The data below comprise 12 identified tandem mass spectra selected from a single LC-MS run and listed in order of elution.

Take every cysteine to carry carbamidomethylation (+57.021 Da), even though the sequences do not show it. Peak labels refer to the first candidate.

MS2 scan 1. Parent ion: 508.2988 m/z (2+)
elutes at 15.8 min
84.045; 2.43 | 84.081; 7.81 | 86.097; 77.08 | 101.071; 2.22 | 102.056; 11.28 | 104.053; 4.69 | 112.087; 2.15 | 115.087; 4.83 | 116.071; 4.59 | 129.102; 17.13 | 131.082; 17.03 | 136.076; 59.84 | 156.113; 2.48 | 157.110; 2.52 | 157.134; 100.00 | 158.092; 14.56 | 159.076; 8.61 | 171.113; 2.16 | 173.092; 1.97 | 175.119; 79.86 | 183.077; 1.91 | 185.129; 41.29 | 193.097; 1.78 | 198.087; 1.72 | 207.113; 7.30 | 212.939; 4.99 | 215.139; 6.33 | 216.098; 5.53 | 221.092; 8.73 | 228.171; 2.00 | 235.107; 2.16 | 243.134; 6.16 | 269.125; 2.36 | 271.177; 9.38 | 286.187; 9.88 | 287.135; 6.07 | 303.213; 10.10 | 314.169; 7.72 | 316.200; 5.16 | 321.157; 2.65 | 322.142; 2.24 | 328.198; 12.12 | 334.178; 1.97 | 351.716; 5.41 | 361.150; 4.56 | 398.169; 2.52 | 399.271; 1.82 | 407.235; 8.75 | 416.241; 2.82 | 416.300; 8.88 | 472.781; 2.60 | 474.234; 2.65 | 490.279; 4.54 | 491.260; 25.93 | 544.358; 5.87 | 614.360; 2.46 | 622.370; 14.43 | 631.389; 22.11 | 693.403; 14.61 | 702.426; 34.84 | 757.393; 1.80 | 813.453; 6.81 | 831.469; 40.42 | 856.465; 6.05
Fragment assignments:
  175.119 y1 +R
  303.213 y2 +K
  416.300 y3 +L
  544.358 y4 +Q
  631.389 y5 +S
  316.200 y5++
  702.426 y6 +A
  351.716 y6++
  831.469 y7 +E
  416.241 y7++
  472.781 y8++ +L
  185.129 b2 +AL
  314.169 b3 +E
  157.110 y1-H2O
  158.092 y1-NH3
  286.187 y2-NH3
  399.271 y3-NH3
  614.360 y5-NH3
  813.453 y7-H2O
  407.235 y7-H2O++
  157.134 a2
  131.082 internal-AS-CO
  159.076 internal-AS
  198.087 internal-SQ-H2O
  215.139 internal-LE-CO
  216.098 internal-SQ
  243.134 internal-LE
  269.125 internal-ASQ-H2O
  287.135 internal-ASQ
  84.045 E-H2O immonium
  84.081 K-NH3 immonium
  86.097 L/I immonium
  101.071 Q immonium
  102.056 E immonium
  112.087 R-NH3 immonium
Rank 1: ALEASQLKR
Estimated confidence: 99%
Error: +0.8 ppm

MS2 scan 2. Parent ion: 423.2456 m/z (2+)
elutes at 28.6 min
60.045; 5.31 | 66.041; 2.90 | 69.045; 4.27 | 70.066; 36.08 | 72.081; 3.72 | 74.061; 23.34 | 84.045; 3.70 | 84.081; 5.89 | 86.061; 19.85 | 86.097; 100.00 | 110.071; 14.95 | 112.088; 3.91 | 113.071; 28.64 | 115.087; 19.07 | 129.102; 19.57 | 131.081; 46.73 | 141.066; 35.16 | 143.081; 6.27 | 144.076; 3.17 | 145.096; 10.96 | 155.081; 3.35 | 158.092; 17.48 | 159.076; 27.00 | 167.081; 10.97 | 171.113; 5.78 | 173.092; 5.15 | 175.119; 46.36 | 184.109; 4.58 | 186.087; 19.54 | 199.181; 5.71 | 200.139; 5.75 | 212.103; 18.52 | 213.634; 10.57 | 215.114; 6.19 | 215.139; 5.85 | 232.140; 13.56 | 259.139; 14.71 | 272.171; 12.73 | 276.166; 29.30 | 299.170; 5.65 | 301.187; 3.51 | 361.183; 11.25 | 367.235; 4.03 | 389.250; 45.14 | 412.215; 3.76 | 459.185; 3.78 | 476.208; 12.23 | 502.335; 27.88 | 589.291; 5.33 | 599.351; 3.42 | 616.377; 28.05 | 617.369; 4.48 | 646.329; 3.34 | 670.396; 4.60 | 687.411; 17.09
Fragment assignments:
  175.119 y1 +R
  276.166 y2 +T
  389.250 y3 +L
  502.335 y4 +L
  616.377 y5 +N
  687.411 y6 +A
  159.076 b2 +GT
  158.092 y1-NH3
  259.139 y2-NH3
  599.351 y5-NH3
  141.066 b2-H2O
  212.103 b3-H2O
  131.081 a2
  145.096 internal-TA-CO
  155.081 internal-TA-H2O
  173.092 internal-TA
  186.087 internal-AN
  215.139 internal-LT
  299.170 internal-ANL
  74.061 T immonium
  86.097 L/I immonium
  112.088 R-NH3 immonium
Rank 1: GTANLLTR
Estimated confidence: 99%
Error: -0.0 ppm

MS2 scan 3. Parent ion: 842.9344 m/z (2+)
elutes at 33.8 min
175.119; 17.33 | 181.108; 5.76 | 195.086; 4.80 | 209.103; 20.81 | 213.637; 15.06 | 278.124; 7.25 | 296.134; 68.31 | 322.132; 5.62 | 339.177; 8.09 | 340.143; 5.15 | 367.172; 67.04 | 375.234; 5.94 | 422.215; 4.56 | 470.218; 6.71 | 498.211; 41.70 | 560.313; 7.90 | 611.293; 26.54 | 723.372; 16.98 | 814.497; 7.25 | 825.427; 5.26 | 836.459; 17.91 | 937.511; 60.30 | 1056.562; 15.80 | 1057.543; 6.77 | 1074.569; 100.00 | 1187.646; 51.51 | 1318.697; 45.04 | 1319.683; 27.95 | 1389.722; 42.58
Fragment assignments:
  175.119 y1 +R
  375.234 y3 +SL
  560.313 y5 +GQ
  723.372 y6 +Y
  836.459 y7 +L
  937.511 y8 +T
  1074.569 y9 +H
  1187.646 y10 +L
  1318.697 y11 +M
  1389.722 y12 +A
  296.134 b3 +TGH
  367.172 b4 +A
  498.211 b5 +M
  611.293 b6 +L
  1056.562 y9-H2O
  1057.543 y9-NH3
  278.124 b3-H2O
  339.177 a4
  470.218 a5
  181.108 internal-HA-CO
  195.086 internal-GH
  209.103 internal-HA
  340.143 internal-HAM
Rank 1: TGHAMLHTLYGQSLR
Estimated confidence: 99%
Error: +1.6 ppm

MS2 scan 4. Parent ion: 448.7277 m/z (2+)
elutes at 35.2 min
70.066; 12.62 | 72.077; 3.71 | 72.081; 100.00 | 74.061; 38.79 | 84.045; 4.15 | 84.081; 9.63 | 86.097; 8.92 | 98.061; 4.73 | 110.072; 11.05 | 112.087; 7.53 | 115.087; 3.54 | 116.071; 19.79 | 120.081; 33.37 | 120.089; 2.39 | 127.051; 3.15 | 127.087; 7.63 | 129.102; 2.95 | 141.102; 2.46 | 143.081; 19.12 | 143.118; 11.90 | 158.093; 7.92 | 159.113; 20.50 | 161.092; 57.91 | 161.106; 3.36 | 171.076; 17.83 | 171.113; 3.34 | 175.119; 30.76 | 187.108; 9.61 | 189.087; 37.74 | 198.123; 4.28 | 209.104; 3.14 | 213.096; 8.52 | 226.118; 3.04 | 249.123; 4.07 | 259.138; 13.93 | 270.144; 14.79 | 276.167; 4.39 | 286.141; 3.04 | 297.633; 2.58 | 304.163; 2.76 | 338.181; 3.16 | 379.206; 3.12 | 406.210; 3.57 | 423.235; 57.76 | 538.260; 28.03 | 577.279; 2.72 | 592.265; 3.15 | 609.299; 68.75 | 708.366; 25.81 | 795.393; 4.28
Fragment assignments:
  175.119 y1 +R
  276.167 y2 +T
  423.235 y3 +F
  538.260 y4 +D
  609.299 y5 +A
  708.366 y6 +V
  795.393 y7 +S
  189.087 b2 +TS
  158.093 y1-NH3
  259.138 y2-NH3
  406.210 y3-NH3
  592.265 y5-NH3
  171.076 b2-H2O
  270.144 b3-H2O
  74.061 a1
  161.092 a2
  143.118 internal-VA-CO
  159.113 internal-SV-CO
  171.113 internal-VA
  187.108 internal-SV
  249.123 internal-FT
  286.141 internal-VAD
  72.081 V immonium
  112.087 R-NH3 immonium
  120.081 F immonium
Rank 1: TSVADFTR
Estimated confidence: 99%
Error: +1.0 ppm

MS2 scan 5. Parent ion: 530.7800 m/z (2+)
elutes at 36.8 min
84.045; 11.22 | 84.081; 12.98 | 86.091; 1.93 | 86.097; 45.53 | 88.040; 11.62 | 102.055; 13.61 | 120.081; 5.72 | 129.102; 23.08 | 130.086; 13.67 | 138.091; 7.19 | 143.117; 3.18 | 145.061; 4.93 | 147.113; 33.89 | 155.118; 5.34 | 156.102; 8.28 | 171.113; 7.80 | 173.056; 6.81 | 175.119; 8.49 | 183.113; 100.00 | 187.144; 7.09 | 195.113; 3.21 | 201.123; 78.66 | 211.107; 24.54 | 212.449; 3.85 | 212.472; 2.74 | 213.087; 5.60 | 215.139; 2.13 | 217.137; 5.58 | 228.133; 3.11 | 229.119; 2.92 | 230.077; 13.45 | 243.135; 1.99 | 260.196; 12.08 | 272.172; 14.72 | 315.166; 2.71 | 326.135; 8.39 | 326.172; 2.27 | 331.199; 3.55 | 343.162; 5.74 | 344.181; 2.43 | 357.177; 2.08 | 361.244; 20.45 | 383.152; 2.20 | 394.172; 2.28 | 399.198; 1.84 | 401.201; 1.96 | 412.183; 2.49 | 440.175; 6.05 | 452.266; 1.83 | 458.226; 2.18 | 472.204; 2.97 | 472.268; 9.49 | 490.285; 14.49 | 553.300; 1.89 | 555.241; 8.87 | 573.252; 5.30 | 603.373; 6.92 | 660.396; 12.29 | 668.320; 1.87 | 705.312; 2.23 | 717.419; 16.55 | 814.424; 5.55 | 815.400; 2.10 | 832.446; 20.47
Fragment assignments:
  147.113 y1 +K
  260.196 y2 +I
  361.244 y3 +T
  490.285 y4 +E
  603.373 y5 +L
  660.396 y6 +G
  717.419 y7 +G
  832.446 y8 +D
  229.119 b2 +EV
  129.102 y1-H2O
  130.086 y1-NH3
  472.268 y4-H2O
  814.424 y8-H2O
  815.400 y8-NH3
  211.107 b2-H2O
  326.135 b3-H2O
  383.152 b4-H2O
  440.175 b5-H2O
  102.055 a1
  201.123 a2
  143.117 internal-GL-CO
  145.061 internal-DG-CO
  171.113 internal-GL
  173.056 internal-DG
  187.144 internal-TI-CO
  215.139 internal-TI
  228.133 internal-GGL
  230.077 internal-DGG
  243.135 internal-LE
  326.172 internal-LET-H2O
  343.162 internal-DGGL
  344.181 internal-LET
  357.177 internal-GGLE
  401.201 internal-GLET
  84.045 E-H2O immonium
  84.081 K-NH3 immonium
  86.097 L/I immonium
  88.040 D immonium
Rank 1: EVDGGLETIK
Estimated confidence: 99%
Error: +0.6 ppm

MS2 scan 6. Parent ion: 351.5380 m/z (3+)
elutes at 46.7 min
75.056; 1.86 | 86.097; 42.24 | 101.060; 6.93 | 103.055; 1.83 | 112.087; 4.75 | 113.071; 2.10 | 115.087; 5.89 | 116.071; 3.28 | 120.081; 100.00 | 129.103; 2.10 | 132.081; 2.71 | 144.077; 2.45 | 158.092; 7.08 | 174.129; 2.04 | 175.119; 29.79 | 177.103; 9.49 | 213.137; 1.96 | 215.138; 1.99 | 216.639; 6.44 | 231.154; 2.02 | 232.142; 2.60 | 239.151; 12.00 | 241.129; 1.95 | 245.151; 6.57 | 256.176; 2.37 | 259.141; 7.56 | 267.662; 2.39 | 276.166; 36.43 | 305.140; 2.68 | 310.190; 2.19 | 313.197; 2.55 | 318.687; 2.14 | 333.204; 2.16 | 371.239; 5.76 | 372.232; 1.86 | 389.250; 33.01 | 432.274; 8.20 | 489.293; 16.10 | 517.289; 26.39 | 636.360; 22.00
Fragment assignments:
  175.119 y1 +R
  276.166 y2 +T
  389.250 y3 +L
  256.176 b2 +VR
  313.197 b3 +G
  517.289 b5 +FG
  158.092 y1-NH3
  259.141 y2-NH3
  371.239 y3-H2O
  239.151 b2-NH3
  120.081 b2-NH3++
  489.293 a5
  215.138 internal-LT
  86.097 L/I immonium
  112.087 R-NH3 immonium
Rank 1: VRGFGFLTR
Estimated confidence: 99%
Error: -0.5 ppm

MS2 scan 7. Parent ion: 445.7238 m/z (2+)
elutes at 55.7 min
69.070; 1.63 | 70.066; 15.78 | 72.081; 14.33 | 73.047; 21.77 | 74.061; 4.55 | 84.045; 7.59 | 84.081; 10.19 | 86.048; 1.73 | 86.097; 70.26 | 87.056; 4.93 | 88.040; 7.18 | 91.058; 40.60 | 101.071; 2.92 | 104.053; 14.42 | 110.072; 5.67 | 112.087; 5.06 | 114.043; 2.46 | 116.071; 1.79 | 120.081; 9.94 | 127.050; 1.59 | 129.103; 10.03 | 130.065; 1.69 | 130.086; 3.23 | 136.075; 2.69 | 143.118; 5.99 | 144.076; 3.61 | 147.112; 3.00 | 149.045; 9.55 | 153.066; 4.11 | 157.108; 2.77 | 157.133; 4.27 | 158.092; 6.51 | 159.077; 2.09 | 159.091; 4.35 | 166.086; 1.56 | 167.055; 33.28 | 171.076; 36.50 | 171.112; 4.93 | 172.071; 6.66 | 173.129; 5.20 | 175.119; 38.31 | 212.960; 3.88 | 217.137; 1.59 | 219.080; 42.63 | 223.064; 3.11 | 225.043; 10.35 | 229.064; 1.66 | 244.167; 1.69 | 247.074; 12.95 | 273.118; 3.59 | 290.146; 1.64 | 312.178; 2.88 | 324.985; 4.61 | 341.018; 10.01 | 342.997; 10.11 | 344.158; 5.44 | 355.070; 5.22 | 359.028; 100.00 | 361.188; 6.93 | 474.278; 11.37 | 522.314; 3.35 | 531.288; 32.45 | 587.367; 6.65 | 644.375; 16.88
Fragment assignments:
  175.119 y1 +R
  290.146 y2 +D
  361.188 y3 +A
  531.288 y5 +GL
  644.375 y6 +L
  247.074 b2 +DM
  157.108 y1-H2O
  158.092 y1-NH3
  273.118 y2-NH3
  344.158 y3-NH3
  229.064 b2-H2O
  88.040 a1
  219.080 a2
  86.097 L/I immonium
  104.053 M immonium
  112.087 R-NH3 immonium
Rank 1: DMLGLADR
Estimated confidence: 95%
Error: +0.3 ppm

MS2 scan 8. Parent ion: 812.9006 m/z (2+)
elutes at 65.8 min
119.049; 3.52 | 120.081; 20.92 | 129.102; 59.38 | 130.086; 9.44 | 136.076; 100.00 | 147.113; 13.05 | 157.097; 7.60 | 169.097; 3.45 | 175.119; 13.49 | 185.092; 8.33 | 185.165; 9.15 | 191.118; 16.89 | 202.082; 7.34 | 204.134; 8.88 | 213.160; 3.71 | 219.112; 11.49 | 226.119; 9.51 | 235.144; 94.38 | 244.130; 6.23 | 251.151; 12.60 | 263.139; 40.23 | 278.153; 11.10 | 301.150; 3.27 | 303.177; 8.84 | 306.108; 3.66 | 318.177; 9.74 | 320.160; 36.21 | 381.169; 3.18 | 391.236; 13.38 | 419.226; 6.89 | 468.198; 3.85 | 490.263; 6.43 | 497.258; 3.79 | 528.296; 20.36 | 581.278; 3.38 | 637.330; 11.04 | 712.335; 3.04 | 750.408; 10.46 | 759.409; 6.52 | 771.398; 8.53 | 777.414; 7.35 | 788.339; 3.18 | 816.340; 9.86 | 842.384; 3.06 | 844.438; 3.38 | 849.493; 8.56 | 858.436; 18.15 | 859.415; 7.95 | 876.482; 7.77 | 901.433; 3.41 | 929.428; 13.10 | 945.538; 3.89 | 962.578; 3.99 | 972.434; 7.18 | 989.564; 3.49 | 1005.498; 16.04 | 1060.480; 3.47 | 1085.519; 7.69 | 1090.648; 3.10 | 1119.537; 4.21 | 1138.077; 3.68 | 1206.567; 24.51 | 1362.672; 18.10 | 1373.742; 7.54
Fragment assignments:
  147.113 y1 +K
  278.153 y2 +M
  391.236 y3 +L
  528.296 y4 +H
  771.398 y6 +GW
  858.436 y7 +S
  1005.498 y8 +F
  1119.537 y9 +N
  1206.567 y10 +S
  1362.672 y12 +GV
  263.139 b2 +YV
  320.160 b3 +G
  419.226 b4 +V
  129.102 y1-H2O
  130.086 y1-NH3
  235.144 a2
  157.097 internal-VG
  202.082 internal-SN
  226.119 internal-GVS-H2O
  244.130 internal-GVS
  251.151 internal-HL
  301.150 internal-VSN
  381.169 internal-GWH
  468.198 internal-SGWH
  120.081 F immonium
  136.076 Y immonium
Rank 1: YVGVSNFSGWHLMK
Estimated confidence: 99%
Error: -0.1 ppm

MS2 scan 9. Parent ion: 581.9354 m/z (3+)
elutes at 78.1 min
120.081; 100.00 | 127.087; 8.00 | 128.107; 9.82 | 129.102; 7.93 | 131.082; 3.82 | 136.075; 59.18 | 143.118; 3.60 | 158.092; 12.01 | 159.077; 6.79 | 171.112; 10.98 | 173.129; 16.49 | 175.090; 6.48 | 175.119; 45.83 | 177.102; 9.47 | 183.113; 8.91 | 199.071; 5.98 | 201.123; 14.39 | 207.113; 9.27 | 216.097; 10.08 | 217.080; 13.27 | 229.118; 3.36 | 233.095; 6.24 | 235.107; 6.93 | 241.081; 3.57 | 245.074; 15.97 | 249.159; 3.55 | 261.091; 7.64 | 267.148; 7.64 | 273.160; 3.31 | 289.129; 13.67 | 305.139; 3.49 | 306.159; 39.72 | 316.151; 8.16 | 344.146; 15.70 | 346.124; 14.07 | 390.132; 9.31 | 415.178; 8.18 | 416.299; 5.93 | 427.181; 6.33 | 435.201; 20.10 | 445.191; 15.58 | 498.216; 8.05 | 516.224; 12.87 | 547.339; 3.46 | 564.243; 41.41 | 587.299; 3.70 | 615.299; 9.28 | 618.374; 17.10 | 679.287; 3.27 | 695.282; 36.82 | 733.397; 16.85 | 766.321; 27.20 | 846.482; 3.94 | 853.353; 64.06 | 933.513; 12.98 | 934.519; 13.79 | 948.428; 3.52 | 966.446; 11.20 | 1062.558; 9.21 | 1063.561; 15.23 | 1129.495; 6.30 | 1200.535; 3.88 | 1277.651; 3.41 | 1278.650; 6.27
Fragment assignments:
  175.119 y1 +R
  306.159 y2 +M
  435.201 y3 +E
  564.243 y4 +E
  695.282 y5 +M
  766.321 y6 +A
  853.353 y7 +S
  427.181 y7++
  966.446 y8 +L
  1129.495 y9 +Y
  1200.535 y10 +A
  201.123 b2 +VT
  316.151 b3 +D
  445.191 b4 +E
  615.299 b6 +VA
  158.092 y1-NH3
  289.129 y2-NH3
  948.428 y8-H2O
  183.113 b2-H2O
  173.129 a2
  587.299 a6
  131.082 internal-SA-CO
  159.077 internal-SA
  199.071 internal-TD-H2O
  207.113 internal-AY-CO
  217.080 internal-TD
  229.118 internal-EV
  233.095 internal-ME-CO
  235.107 internal-AY
  245.074 internal-DE
  261.091 internal-ME
  344.146 internal-DEV
  346.124 internal-TDE
  390.132 internal-MEE
  415.178 internal-DEVA
  136.075 Y immonium
Rank 1: VTDEVAYLSAMEEMR
Estimated confidence: 99%
Error: -0.7 ppm
Protein match: DNA-directed RNA polymerase subunit beta (rpoB, A0A1I7NCW8)
Probable co-eluting peptide: LGFFSQESLDAMIKR (3+), giving b2 171.112, y3 416.299, y4 547.339, y5 618.374, y6 733.397, y7 846.482, y8 933.513, y9 1062.558, y11 1277.651

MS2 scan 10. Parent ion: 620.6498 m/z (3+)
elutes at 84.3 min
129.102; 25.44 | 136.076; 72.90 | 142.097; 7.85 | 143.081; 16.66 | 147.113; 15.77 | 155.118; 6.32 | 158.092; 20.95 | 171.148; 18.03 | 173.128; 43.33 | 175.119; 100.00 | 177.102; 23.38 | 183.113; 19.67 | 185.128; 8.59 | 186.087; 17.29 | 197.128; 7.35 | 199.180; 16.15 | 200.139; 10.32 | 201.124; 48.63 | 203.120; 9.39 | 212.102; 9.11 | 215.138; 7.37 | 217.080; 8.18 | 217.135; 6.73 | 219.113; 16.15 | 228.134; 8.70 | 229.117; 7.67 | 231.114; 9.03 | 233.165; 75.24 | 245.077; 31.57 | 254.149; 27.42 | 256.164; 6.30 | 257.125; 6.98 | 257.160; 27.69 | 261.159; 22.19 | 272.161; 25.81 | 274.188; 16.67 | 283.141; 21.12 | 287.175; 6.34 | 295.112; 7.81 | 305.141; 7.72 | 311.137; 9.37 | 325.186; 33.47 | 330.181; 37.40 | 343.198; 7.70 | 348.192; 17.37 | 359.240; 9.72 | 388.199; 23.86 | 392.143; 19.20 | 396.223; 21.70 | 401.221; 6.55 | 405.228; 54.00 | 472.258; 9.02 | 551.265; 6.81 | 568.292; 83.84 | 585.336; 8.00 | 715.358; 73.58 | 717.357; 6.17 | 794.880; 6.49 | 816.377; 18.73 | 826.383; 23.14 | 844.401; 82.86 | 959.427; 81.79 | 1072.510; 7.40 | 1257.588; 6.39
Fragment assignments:
  175.119 y1 +R
  274.188 y2 +V
  405.228 y3 +M
  203.120 y3++
  568.292 y4 +Y
  715.358 y5 +F
  844.401 y6 +E
  959.427 y7 +D
  1072.510 y8 +L
  1257.588 y10 +AN
  261.159 b2 +FL
  348.192 b3 +S
  158.092 y1-NH3
  257.160 y2-NH3
  388.199 y3-NH3
  551.265 y4-NH3
  826.383 y6-H2O
  330.181 b3-H2O
  585.336 b6-H2O
  233.165 a2
  143.081 internal-AA
  173.128 internal-LS-CO
  183.113 internal-LS-H2O
  185.128 internal-IA
  186.087 internal-AN
  200.139 internal-NL-CO
  201.124 internal-LS
  217.080 internal-DE-CO
  228.134 internal-NL
  229.117 internal-LD
  231.114 internal-MV
  245.077 internal-DE
  254.149 internal-SIA-H2O
  256.164 internal-IAA
  257.125 internal-AAN
  272.161 internal-SIA
  295.112 internal-YM
  311.137 internal-FY
  343.198 internal-SIAA
  392.143 internal-DEF
  136.076 Y immonium
Rank 1: FLSIAAANLDEFYMVR
Estimated confidence: 99%
Error: -0.6 ppm
Protein match: Polyphosphate kinase (ppk, N0B869)

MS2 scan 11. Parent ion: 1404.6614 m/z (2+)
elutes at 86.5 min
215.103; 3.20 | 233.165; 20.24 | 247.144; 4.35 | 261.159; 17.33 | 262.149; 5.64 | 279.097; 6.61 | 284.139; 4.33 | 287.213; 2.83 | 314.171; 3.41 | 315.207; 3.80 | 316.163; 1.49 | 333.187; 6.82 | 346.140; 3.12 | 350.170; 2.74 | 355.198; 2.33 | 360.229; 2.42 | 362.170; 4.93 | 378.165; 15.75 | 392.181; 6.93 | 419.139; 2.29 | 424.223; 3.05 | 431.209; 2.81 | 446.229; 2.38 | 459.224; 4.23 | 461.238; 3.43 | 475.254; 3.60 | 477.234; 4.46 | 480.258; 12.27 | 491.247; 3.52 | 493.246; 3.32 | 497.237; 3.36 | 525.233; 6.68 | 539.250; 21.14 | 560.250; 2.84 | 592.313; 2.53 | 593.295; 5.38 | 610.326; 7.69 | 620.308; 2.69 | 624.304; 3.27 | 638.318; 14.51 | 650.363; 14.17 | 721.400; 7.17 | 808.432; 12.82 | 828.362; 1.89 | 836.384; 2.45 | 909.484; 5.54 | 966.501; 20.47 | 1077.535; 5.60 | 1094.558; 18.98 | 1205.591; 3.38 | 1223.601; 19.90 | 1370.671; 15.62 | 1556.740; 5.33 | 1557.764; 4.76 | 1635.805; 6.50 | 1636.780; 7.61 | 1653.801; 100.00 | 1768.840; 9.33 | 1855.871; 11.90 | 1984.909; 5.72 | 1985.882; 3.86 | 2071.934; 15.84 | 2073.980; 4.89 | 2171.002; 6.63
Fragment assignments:
  650.363 y6
  721.400 y7 +A
  808.432 y8 +S
  909.484 y9 +T
  966.501 y10 +G
  1094.558 y11 +Q
  1223.601 y12 +E
  1370.671 y13 +F
  1556.740 y14 +W
  1653.801 y15 +P
  1768.840 y16 +D
  1855.871 y17 +S
  1984.909 y18 +E
  2071.934 y19 +S
  2171.002 y20 +V
  261.159 b2 +FI
  424.223 b3 +Y
  539.250 b4 +D
  638.318 b5 +V
  1077.535 y11-NH3
  1205.591 y12-H2O
  1635.805 y15-H2O
  1636.780 y15-NH3
  620.308 b5-H2O
  233.165 a2
  610.326 a5
  215.103 internal-DV
  279.097 internal-YD
  284.139 internal-PW
  314.171 internal-DVV
  378.165 internal-YDV
  392.181 internal-IYD
  419.139 internal-SESD
  431.209 internal-PWF
  477.234 internal-YDVV
  491.247 internal-IYDV
  560.250 internal-PWFE
Rank 1: FIYDVVSESDPWFEQGTSASLFAGR
Estimated confidence: 99%
Error: +0.1 ppm
Protein match: NYN domain-containing protein (SAMN04488557_2760, A0A1I7NQB1)

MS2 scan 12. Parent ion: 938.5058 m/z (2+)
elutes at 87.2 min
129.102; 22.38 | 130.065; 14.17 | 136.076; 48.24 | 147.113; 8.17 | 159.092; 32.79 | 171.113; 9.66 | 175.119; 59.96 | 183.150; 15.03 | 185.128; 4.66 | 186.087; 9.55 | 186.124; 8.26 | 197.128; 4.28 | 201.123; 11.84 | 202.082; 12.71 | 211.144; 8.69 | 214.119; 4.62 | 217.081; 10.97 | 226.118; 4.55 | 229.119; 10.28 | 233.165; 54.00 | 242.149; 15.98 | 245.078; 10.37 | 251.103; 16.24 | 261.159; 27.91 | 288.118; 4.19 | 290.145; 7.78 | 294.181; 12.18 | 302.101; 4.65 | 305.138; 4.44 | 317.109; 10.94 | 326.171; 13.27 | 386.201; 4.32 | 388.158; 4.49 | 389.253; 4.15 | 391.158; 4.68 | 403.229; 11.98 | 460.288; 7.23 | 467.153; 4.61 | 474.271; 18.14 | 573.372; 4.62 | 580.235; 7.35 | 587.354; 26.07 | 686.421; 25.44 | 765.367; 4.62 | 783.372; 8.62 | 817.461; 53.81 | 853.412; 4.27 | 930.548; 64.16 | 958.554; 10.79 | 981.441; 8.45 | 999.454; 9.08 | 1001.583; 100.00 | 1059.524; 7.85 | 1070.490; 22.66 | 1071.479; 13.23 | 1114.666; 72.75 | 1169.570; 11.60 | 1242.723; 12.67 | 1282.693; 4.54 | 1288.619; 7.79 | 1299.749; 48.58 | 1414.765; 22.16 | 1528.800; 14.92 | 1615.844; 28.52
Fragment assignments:
  175.119 y1 +R
  290.145 y2 +D
  403.229 y3 +L
  474.271 y4 +A
  587.354 y5 +L
  686.421 y6 +V
  817.461 y7 +M
  930.548 y8 +L
  1001.583 y9 +A
  1114.666 y10 +L
  1242.723 y11 +Q
  1299.749 y12 +G
  1414.765 y13 +D
  1528.800 y14 +N
  1615.844 y15 +S
  261.159 b2 +FL
  386.201 y3-NH3
  233.165 a2
  185.128 internal-LA
  186.087 internal-GQ
  201.123 internal-LS
  202.082 internal-SN
  229.119 internal-LD
  242.149 internal-QL
  317.109 internal-SND
Rank 1: FLSNDGQLALMVLALDR
Estimated confidence: 99%
Error: +2.5 ppm

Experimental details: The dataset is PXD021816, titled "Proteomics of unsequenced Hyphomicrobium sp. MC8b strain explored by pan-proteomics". The sample was taken from Hyphomicrobium sp. MC8b. Sample conditions: strain: MC8b; material: cells; medium: mineral minimal medium; time: exponential phase; genome: PRJEB40967. The sample was digested using trypsin. The peptides were measured on Q Exactive HF.